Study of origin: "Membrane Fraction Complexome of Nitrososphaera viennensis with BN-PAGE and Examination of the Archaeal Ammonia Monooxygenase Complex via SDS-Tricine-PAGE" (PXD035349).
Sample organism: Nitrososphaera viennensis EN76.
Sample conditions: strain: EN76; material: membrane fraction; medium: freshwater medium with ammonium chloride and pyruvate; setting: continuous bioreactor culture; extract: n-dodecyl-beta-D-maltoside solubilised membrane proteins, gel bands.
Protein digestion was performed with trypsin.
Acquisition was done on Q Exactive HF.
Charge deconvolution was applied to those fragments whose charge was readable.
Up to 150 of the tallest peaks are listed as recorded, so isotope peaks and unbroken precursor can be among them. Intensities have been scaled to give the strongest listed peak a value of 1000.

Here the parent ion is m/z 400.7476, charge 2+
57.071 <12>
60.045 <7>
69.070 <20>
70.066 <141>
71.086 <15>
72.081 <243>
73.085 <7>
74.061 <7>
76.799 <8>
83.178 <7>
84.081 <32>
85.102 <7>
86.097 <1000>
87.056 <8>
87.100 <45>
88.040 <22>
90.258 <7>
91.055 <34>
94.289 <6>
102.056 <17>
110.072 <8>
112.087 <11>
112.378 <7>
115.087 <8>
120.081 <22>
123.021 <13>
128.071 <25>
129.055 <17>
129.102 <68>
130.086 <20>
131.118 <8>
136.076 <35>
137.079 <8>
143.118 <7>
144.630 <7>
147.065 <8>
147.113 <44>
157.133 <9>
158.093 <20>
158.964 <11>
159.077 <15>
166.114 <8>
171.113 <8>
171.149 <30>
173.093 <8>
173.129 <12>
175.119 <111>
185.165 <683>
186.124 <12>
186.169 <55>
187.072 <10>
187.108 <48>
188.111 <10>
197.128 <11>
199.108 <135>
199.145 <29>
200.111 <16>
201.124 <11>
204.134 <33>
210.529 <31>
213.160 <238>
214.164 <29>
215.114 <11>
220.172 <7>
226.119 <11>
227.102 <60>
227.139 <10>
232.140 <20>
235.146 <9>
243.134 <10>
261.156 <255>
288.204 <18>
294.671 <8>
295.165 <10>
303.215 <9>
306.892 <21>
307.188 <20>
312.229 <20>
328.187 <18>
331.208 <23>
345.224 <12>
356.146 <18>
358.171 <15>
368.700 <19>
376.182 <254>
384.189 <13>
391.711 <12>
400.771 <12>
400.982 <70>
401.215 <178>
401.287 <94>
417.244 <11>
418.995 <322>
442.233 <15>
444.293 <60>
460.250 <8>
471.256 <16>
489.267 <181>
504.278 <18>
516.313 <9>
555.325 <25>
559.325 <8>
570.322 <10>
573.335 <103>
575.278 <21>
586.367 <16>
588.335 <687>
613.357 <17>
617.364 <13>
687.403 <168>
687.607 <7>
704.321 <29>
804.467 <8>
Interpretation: IVVIDGGK
P(correct): 0.99
Mods: none | Formula: C36H65N9O11 | Calculated mass: 799.4804 Da | Precursor mass error: +0.4 ppm | Matched intensity: 65% | Backbone bonds with an ion: 7 of 7 | Organism: Nitrososphaera viennensis | Neutral mass: 799.481 Da | Order not fixed by the main ion series: none
Fragment annotation:
- 72.081: Imm-V
- 73.085: Imm-V isotope
- 84.081: Imm-K-NH3
- 86.097: Imm-L/I
- 87.100: Imm-L/I isotope
- 88.040: Imm-D
- 129.102: y1-H2O
- 130.086: y1-NH3
- 147.113: y1
- 171.149: int(VV-CO)
- 185.165: a2
- 186.124: y2-H2O
- 186.169: a2 isotope
- 187.108: y2-NH3
- 188.111: y2-NH3 isotope
- 199.145: int(VV)
- 204.134: y2
- 213.160: b2
- 214.164: b2 isotope
- 261.156: y3
- 294.671: y6(2+)
- 312.229: b3
- 328.187: int(VID)
- 358.171: y4-H2O
- 376.182: y4
- 471.256: y5-H2O
- 489.267: y5
- 570.322: y6-H2O
- 588.335: y6
- 687.403: y7